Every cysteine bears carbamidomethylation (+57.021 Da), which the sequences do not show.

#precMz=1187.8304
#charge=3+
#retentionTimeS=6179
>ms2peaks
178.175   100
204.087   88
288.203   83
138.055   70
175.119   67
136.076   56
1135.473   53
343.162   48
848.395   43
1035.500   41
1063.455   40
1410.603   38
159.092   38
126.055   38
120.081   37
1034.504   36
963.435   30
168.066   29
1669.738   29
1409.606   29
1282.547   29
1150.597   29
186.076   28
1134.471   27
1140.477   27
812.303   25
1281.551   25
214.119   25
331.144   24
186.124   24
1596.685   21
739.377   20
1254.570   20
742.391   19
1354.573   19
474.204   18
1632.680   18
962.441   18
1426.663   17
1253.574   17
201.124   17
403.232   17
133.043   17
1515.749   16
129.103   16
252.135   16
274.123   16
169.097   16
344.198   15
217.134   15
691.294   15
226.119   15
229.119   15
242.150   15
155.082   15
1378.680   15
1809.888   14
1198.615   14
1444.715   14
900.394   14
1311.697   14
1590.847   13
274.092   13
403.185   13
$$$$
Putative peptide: NVEMVEGDQGQMCINMEWGAFGDN(+0.98)GCLDDIR
P(correct): 0.80
Lower-ranked matches: none
Neutral mass: 3560.469 Da
Annotated peaks: 120.08 = immonium F, 133.04 = immonium C(cam), 159.09 = immonium W, 175.12 = y1, 186.12 = a2, 214.12 = b2, 288.20 = y2, 331.14 = internal GCL, 343.16 = b3, 403.23 = y3, 474.20 = b4, 848.40 = y7, 1135.47 = y10, 1282.55 = y11, 1410.60 = y13, 1596.69 = y14

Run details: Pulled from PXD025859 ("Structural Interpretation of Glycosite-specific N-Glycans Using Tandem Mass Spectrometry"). Recorded for this sample: organism: Mus musculus; material: brain; treatment: untreated; extract: MAX glycopeptide enrichment. Digest: trypsin. Measured on Orbitrap Fusion Lumos (HCD).